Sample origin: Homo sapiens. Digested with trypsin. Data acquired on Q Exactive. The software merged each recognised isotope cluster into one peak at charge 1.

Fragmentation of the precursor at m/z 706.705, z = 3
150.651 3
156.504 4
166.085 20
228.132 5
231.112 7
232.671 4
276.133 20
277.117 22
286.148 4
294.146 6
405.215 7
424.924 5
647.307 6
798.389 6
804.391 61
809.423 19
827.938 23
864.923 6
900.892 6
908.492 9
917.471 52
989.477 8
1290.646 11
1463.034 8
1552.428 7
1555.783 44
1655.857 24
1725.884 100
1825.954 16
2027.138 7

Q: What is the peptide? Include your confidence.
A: EREEFLIPIYHQVAVQF (99%)

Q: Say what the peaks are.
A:
166.085 → y1
294.146 → y2
286.148 → b2
804.391 → b6
917.471 → b7
1555.783 → b12
827.938 → b13++
1725.884 → b14
276.133 → y2-H2O
277.117 → y2-NH3
228.132 → QV internal